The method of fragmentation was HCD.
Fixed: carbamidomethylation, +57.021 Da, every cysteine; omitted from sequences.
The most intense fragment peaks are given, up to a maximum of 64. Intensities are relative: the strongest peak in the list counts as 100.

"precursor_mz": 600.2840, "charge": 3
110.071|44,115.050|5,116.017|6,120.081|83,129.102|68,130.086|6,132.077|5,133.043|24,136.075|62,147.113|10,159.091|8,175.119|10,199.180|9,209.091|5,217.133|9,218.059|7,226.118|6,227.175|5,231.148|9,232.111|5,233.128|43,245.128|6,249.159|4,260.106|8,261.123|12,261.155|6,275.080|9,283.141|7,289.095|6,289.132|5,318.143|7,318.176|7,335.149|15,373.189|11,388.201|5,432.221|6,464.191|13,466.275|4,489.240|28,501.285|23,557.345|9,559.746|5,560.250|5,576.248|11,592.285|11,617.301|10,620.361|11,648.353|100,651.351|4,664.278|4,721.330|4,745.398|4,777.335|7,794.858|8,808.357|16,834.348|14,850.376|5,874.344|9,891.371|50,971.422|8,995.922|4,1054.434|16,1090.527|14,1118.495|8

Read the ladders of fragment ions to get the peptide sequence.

The neutral mass of the precursor (m/z 600.2840, 3+) is 1797.830 Da.

With water plus a proton (19.018) as the starting point, the y ladder from the C-terminus reads:
y1 147.113: +128.095 = K
y2 261.155: +114.042 = N
y3 318.176: +57.021 = G
y4 432.221: +114.045 = N
y5 489.240: +57.019 = G
y6 617.301: +128.061 = Q
y7 777.335: +160.034 = C(+57.02)
y8 834.348: +57.013 = G
y9 891.371: +57.023 = G
y10 1054.434: +163.063 = Y
Beyond the last y ion, up to the whole peptide (MH+): 744.40 = a gap, left open

b-ion ladder, read starting at the N-terminus, from a single proton (1.007):
b2 289.132: +288.125 = a gap, perhaps C(+57.02) + K
b3 388.201: +99.069 = V
b4 501.285: +113.084 = L/I
b5 648.353: +147.068 = F
b6 745.398: +97.045 = P

That gives <gap 288.125>VLFPYGGCQGNGNK; these steps do not settle the rest. L stands for leucine or isoleucine, which have the same mass.

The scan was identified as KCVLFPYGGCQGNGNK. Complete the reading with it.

288.125: KC[+57.0215], 288.126 by calculation
Peptide mass: 1797.829 Da (calculated).

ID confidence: 99%
Ion assignments: 115.050 is int GG; 120.081 is Imm-F; 129.102 is y1-H2O; 130.086 is y1-NH3; 133.043 is Imm-C(cam); 136.075 is Imm-Y; 147.113 is y1; 217.133 is int FP-CO; 218.059 is int GC; 232.111 is int CV-CO; 233.128 is int PY-CO; 245.128 is int FP; 260.106 is int CV; 261.123 is int PY; 261.155 is y2; 275.080 is int GGC; 289.095 is int CQ; 289.132 is b2; 318.143 is int PYG; 318.176 is y3; 373.189 is int CVL; 388.201 is b3; 432.221 is y4; 489.240 is y5; 501.285 is b4; 576.248 is y11++; 617.301 is y6; 620.361 is a5; 648.353 is b5; 745.398 is b6; 777.335 is y7; 834.348 is y8; 874.344 is y9-NH3; 891.371 is y9; 1054.434 is y10